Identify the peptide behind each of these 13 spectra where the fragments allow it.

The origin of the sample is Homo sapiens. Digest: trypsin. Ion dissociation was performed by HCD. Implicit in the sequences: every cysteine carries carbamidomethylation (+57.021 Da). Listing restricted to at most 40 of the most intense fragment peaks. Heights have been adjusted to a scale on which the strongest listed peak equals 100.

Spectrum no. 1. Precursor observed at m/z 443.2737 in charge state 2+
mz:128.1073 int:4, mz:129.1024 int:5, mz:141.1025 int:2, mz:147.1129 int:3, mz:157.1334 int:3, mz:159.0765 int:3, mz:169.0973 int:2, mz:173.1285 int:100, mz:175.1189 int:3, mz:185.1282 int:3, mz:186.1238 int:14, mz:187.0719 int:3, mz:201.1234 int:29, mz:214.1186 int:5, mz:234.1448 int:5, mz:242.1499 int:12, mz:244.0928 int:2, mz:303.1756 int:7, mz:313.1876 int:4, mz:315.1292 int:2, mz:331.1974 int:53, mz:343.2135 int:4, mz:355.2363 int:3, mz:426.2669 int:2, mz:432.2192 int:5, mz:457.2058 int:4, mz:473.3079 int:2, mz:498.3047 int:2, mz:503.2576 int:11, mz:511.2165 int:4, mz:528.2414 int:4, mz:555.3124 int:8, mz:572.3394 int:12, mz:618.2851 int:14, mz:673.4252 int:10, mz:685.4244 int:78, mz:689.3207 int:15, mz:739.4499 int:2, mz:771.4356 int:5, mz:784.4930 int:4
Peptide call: TVLQLPSK, very high
Precursor mass error: -0.3 ppm | Source protein: Olfactory receptor 51E2 (OR51E2, Q9H255) | Residues: 223-230 | Order taken from the database: Q4-L5
Ions assigned:
mz,ion
129.1024,y1-H2O
147.1129,y1
173.1285,a2
201.1234,b2
234.1448,y2
242.1499,int(LQ)
313.1876,y3-H2O
331.1974,y3
343.2135,y6++
355.2363,int(LQL)
426.2669,y4-H2O
555.3124,y5-NH3
572.3394,y5
685.4244,y6
784.4930,y7

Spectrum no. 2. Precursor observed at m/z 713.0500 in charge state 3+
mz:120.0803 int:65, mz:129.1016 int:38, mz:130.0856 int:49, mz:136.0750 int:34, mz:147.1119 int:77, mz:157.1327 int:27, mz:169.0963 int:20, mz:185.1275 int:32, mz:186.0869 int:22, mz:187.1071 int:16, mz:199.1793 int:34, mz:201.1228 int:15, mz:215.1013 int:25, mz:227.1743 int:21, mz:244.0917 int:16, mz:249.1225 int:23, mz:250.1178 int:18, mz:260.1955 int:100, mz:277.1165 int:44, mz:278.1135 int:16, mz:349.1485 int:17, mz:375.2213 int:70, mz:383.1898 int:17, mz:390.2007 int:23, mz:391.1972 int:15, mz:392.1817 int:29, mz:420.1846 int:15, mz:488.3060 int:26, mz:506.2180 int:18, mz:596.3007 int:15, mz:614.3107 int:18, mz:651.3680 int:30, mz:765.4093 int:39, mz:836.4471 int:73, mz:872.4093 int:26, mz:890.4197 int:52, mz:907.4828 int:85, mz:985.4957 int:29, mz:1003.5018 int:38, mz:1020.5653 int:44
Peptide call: VDQGTLFELILAANYLDIK at M+1, high
Source protein: S-phase kinase-associated protein 1 (SKP1, P63208) | Residues: 95-113 | Order taken from the database: V1-D2, Q3-L6, F7-E8
Ions assigned:
mz,ion
120.0803,imm F
129.1016,y1-H2O
130.0856,y1-NH3
136.0750,imm Y
147.1119,y1
157.1327,int(LA-CO)
185.1275,int(LA)
186.0869,int(QG)
187.1071,a2
199.1793,int(LI-CO)
215.1013,b2
227.1743,int(LI)
244.0917,int(DQ)
249.1225,int(FE-CO)
250.1178,int(NY-CO)
260.1955,y2
277.1165,int(FE)
278.1135,int(NY)
349.1485,int(ANY)
375.2213,y3
390.2007,int(LFE)
391.1972,int(NYL)
392.1817,int(YLD)
420.1846,int(AANY)
488.3060,y4
506.2180,int(NYLD)
596.3007,b6-H2O
614.3107,b6
651.3680,y5
765.4093,y6
836.4471,y7
872.4093,b8-H2O
890.4197,b8
907.4828,y8
985.4957,b9-H2O
1003.5018,b9
1020.5653,y9

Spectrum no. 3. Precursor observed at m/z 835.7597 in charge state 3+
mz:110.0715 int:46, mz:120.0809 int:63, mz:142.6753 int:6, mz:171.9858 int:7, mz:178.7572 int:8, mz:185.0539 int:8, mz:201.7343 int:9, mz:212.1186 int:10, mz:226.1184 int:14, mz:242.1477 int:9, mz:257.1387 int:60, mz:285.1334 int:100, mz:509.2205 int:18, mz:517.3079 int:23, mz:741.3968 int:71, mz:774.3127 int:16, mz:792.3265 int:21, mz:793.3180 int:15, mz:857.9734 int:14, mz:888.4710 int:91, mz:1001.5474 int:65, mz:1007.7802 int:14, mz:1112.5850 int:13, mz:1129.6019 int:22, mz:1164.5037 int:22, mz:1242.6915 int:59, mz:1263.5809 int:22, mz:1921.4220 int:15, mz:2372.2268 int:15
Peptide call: HFTDGSFPAGFVLQLFSHTQLR, high
Precursor mass error: -1.1 ppm | Source protein: Spindlin interactor and repressor of chromatin-binding protein (SPINDOC, Q9BUA3) | Residues: 264-285 | Order taken from the database: H1-F2, T3-F7, P8-G10, S17-H18, T19-R22
Ions assigned:
mz,ion
110.0715,imm H
120.0809,imm F
226.1184,int(PAG)
242.1477,int(LQ)
257.1387,a2
285.1334,b2
509.2205,b10++
517.3079,y4
741.3968,y6
774.3127,b7-H2O
792.3265,b7
888.4710,y7
1001.5474,y8
1112.5850,y9-NH3
1129.6019,y9
1164.5037,b11
1242.6915,y10
1263.5809,b12

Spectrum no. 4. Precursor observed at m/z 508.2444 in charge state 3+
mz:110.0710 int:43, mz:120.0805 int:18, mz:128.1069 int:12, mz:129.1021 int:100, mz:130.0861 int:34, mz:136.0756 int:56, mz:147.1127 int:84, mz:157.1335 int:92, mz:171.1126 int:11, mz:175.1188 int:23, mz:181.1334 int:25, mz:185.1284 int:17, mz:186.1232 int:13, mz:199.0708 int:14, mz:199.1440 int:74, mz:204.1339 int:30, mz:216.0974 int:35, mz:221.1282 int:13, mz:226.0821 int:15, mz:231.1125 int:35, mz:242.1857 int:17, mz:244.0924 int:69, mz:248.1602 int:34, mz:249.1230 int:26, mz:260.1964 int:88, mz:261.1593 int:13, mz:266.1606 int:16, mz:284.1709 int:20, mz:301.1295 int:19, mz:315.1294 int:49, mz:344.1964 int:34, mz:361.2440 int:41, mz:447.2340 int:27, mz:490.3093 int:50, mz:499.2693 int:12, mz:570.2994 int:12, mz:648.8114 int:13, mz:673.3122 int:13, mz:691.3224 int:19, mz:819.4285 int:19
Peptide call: (+42.01)-AINEAYKEDYHK, high
Precursor mass error: +0.9 ppm | Source protein: Annexin A6 (ANXA6, P08133) | Residues: 472-483 | Order taken from the database: A1-D9
Ions assigned:
mz,ion
110.0710,imm H
129.1021,y1-H2O
130.0861,y1-NH3
136.0756,imm Y
147.1127,y1
199.1440,a2
266.1606,y2-H2O
284.1709,y2
315.1294,int(NEA)
447.2340,y3

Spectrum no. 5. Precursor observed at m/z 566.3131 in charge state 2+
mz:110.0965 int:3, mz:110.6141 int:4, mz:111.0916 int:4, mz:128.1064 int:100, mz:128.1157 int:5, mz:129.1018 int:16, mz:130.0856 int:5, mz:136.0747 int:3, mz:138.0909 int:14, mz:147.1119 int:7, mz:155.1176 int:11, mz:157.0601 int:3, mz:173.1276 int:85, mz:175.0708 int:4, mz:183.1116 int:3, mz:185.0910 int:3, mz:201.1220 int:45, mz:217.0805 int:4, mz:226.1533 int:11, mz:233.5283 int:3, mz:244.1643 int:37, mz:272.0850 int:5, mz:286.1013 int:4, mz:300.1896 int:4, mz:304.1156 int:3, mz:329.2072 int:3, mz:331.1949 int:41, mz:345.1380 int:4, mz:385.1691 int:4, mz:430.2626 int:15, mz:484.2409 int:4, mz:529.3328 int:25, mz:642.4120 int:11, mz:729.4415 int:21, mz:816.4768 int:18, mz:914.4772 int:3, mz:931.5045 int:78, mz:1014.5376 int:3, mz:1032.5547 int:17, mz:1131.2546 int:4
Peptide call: VTN(+0.98)SSIVVSPK, very high
Precursor mass error: -5.9 ppm | Source protein: F-box only protein 6 (FBXO6, Q9NRD1) | Residues: 250-260 | Order taken from the database: none
Ions assigned:
mz,ion
129.1018,y1-H2O
130.0856,y1-NH3
147.1119,y1
157.0601,int(SS-H2O)
173.1276,a2
175.0708,int(SS)
183.1116,b2-H2O
185.0910,int(SP)
201.1220,b2
217.0805,int(TN(+0.98))
226.1533,y2-H2O
244.1643,y2
300.1896,int(SIV)
331.1949,y3
385.1691,b4-H2O
430.2626,y4
529.3328,y5
642.4120,y6
729.4415,y7
816.4768,y8
914.4772,y9-NH3
931.5045,y9
1014.5376,y10-H2O
1032.5547,y10

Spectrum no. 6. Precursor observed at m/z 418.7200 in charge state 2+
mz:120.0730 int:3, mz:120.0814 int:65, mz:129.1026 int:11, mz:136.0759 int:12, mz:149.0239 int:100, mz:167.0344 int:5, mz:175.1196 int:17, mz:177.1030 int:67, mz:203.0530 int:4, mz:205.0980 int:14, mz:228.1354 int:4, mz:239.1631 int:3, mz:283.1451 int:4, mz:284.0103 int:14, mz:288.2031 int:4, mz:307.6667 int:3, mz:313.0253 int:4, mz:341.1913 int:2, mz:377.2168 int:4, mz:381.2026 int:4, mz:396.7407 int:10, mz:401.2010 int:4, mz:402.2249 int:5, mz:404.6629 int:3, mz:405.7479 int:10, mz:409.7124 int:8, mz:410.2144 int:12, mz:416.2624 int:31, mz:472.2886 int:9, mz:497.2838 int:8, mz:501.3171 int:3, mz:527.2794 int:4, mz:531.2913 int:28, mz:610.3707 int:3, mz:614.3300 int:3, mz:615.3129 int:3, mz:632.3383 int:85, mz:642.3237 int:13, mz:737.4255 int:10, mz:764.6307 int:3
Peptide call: GFTDQLR, high
Precursor mass error: +7.9 ppm | Source protein: Protein argonaute-3 (AGO3, Q9H9G7) | Residues: 470-476 | Order taken from the database: G1-F2
Ions assigned:
mz,ion
120.0814,imm F
175.1196,y1
177.1030,a2
205.0980,b2
288.2031,y2
307.6667,y5-H2O++
381.2026,y6-H2O++
409.7124,precursor-H2O++
416.2624,y3
531.2913,y4
614.3300,y5-H2O
615.3129,y5-NH3
632.3383,y5

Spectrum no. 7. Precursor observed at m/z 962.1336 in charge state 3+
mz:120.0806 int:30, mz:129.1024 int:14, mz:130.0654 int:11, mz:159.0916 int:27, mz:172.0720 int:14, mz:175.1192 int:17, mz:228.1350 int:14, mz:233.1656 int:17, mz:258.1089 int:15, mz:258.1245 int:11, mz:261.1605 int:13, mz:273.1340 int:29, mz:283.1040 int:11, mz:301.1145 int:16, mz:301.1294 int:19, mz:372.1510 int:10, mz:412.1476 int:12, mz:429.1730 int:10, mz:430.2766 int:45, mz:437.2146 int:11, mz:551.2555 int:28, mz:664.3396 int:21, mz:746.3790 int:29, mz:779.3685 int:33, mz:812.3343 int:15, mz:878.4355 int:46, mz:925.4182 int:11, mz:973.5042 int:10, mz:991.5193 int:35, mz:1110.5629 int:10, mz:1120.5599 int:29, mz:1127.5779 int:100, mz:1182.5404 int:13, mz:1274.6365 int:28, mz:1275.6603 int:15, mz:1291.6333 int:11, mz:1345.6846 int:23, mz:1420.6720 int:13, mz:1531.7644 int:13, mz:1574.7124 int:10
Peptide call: NWKPYHQDGNIWAFPGNINSDGVVR, high
Precursor mass error: -1.8 ppm | Source protein: Contactin-associated protein-like 2 (CNTNAP2, Q9UHC6) | Residues: 123-147 | Order taken from the database: N1-W2, K3-I11, P15-G16, N17-I18, N19-D21, G22-V24
Ions assigned:
mz,ion
120.0806,imm F
159.0916,imm W
172.0720,int(GN)
175.1192,y1
228.1350,int(NI)
258.1245,int(WA)
273.1340,a2
301.1145,int(QDG)
301.1294,b2
430.2766,y4
664.3396,y13-H2O++
746.3790,y7
973.5042,y9
1110.5629,y11-NH3
1127.5779,y11
1274.6365,y12
1345.6846,y13
1531.7644,y14

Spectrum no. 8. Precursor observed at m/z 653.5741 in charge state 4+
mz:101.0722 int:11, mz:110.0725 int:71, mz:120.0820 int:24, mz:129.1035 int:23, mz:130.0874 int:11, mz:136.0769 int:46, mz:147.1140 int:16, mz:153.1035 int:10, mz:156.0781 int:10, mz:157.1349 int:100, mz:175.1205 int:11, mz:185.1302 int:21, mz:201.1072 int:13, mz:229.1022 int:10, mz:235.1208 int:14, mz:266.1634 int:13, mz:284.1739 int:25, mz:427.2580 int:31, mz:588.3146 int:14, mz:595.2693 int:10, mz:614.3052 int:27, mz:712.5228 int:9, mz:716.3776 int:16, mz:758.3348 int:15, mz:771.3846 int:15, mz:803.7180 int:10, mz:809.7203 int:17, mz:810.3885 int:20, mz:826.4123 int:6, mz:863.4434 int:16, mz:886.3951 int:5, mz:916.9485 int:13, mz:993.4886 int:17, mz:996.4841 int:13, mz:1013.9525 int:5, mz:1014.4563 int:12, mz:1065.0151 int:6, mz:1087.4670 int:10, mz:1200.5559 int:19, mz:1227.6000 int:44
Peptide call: ALPMAHSAYQSNLPHNYTMTVHK, high
Precursor mass error: +7.7 ppm | Source protein: Nonsense-mediated mRNA decay factor SMG8 (SMG8, Q8ND04) | Residues: 503-525 | Order taken from the database: A1-L2, P3-A8, Y9-Q10, S11-L13, P14-H15, N16-Y17, T18-V21
Ions assigned:
mz,ion
101.0722,imm Q
110.0725,imm H
129.1035,y1-H2O
130.0874,y1-NH3
136.0769,imm Y
147.1140,y1
157.1349,a2
185.1302,b2
201.1072,int(PM-CO)
229.1022,int(PM)
235.1208,int(PH)
266.1634,y2-H2O
284.1739,y2
595.2693,int(PMAHSA)
614.3052,y10++
716.3776,y6
771.3846,y13++
809.7203,y21+++
826.4123,y14-H2O++
916.9485,y15++
993.4886,y8
1227.6000,y10

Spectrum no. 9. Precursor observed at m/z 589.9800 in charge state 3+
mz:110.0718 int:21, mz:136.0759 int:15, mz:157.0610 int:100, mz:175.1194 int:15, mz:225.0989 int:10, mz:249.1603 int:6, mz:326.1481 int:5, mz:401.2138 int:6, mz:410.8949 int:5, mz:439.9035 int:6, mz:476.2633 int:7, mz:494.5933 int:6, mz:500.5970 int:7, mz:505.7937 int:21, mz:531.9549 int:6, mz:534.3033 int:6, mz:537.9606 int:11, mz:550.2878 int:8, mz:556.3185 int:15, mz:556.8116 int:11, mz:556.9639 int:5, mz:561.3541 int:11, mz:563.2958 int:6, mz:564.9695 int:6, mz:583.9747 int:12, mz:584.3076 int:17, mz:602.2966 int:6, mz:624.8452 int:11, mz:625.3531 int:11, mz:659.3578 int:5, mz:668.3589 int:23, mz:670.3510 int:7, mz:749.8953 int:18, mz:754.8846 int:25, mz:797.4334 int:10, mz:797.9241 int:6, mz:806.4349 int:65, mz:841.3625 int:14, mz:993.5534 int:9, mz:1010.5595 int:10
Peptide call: (+42.01)-GGIYSHTPVSLGRPER, high
Precursor mass error: +6.7 ppm | Source protein: Tubulointerstitial nephritis antigen-like (TINAGL1, Q9GZM7) | Residues: 378-393 | Order taken from the database: P8-R13, P14-E15
Ions assigned:
mz,ion
110.0718,imm H
136.0759,imm Y
157.0610,b2
175.1194,y1
225.0989,int(SH)
326.1481,int(SHT)
401.2138,y3
505.7937,y9++
537.9606,y14+++
556.3185,y10++
556.9639,y15+++
583.9747,precursor-H2O+++
584.3076,precursor-NH3+++
624.8452,y11++
659.3578,y12-H2O++
668.3589,y12++
749.8953,y13++
797.4334,y7-NH3
797.9241,y14-NH3++
806.4349,y14++
993.5534,y9-NH3
1010.5595,y9

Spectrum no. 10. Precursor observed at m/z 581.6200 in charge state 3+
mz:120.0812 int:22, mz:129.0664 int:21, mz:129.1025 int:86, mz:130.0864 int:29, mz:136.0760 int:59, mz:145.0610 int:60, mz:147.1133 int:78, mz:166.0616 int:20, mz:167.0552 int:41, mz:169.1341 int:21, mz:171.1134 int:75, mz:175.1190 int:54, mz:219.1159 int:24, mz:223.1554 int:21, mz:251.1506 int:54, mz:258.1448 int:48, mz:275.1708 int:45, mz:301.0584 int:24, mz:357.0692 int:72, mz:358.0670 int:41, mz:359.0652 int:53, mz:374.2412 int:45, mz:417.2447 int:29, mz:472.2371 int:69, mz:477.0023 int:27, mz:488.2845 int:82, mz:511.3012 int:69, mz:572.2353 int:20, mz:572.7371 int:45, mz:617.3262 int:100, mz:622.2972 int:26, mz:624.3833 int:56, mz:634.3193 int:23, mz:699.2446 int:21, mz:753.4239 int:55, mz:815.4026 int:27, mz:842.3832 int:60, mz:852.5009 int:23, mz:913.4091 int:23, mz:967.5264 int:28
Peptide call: IGSCTQQDVELHVQK at M+1, very low; else IGSCTQ(+0.98)QDVELHVQK, very low; else IGSCTQQ(+0.98)DVELHVQK, very low
Source protein: Aspartate--tRNA ligase, cytoplasmic (DARS1, P14868) | Residues: 127-141
Ions assigned (first sequence):
mz,ion
129.1025,y1-H2O
130.0864,y1-NH3
147.1133,y1
171.1134,b2
258.1448,b3
275.1708,y2
374.2412,y3
511.3012,y4
624.3833,y5
753.4239,y6
852.5009,y7
967.5264,y8

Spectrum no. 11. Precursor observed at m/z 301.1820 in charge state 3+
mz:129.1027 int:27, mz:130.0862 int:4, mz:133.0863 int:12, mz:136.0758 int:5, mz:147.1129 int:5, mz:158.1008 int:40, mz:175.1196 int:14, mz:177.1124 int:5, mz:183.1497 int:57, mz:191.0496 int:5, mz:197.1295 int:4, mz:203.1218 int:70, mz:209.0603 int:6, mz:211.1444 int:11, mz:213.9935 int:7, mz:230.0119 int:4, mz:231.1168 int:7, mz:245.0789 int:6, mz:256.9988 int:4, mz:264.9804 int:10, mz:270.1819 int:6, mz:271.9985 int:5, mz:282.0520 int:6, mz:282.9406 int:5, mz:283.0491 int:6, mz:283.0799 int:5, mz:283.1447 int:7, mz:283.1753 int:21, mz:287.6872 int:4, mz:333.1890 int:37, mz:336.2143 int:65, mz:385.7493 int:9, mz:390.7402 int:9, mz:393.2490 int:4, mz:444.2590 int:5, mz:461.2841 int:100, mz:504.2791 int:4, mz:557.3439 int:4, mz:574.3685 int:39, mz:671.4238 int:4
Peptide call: MVPIKGTR, very high
Precursor mass error: +2.9 ppm | Source protein: Zinc finger protein Pegasus (IKZF5, Q9H5V7) | Residues: 163-170 | Order taken from the database: G6-T7
Ions assigned:
mz,ion
175.1196,y1
183.1497,int(PI-CO)
197.1295,int(VP)
203.1218,a2
211.1444,int(PI)
231.1168,b2
287.6872,y5++
333.1890,y3
336.2143,y6++
385.7493,y7++
444.2590,y4-NH3
461.2841,y4
557.3439,y5-NH3
574.3685,y5
671.4238,y6

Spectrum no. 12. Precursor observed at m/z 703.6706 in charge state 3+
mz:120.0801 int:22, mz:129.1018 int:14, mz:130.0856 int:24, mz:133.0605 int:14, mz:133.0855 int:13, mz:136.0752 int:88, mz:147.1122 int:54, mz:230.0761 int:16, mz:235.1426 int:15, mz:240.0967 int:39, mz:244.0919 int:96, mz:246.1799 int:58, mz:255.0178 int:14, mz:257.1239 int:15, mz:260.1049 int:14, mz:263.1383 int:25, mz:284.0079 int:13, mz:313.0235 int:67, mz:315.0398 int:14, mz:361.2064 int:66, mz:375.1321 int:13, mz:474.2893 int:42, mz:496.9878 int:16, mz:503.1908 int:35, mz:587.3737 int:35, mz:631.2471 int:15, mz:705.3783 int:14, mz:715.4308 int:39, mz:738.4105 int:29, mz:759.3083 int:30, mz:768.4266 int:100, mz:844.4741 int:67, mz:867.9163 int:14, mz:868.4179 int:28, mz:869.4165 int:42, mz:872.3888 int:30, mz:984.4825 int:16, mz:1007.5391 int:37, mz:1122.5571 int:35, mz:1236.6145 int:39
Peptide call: DQMQQQLNDYEQLLDVK at M+1, high
Source protein: Lamin-B1 (LMNB1, P20700) | Residues: 351-367 | Order taken from the database: D1-Q2
Ions assigned:
mz,ion
129.1018,y1-H2O
130.0856,y1-NH3
136.0752,imm Y
147.1122,y1
230.0761,int(ND)
244.0919,b2
246.1799,y2
257.1239,int(QQ)
260.1049,int(QM)
361.2064,y3
375.1321,b3
474.2893,y4
503.1908,b4
587.3737,y5
631.2471,b5
715.4308,y6
759.3083,b6
844.4741,y7
872.3888,b7
1007.5391,y8
1122.5571,y9
1236.6145,y10

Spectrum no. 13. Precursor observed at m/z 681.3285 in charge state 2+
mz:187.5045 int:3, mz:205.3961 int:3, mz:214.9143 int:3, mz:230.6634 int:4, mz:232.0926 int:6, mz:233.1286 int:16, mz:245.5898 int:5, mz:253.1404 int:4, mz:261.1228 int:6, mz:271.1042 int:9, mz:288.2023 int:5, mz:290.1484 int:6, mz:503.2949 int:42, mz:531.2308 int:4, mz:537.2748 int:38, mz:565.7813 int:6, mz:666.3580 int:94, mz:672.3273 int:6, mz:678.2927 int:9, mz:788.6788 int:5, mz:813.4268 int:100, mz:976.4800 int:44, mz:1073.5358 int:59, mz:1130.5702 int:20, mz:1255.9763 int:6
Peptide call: SGSGPYFYSQIR, very high
Precursor mass error: +0.9 ppm | Source protein: Protocadherin Fat 2 (FAT2, Q9NYQ8) | Residues: 337-348 | Order taken from the database: S1-S3, S9-Q10, I11-R12
Ions assigned:
mz,ion
232.0926,b3
233.1286,int(PY-CO)
261.1228,int(PY)
271.1042,b4-H2O
288.2023,y2
503.2949,y4
537.2748,y8++
565.7813,y9++
666.3580,y5
672.3273,precursor-H2O++
678.2927,b7-H2O
813.4268,y6
976.4800,y7
1073.5358,y8
1130.5702,y9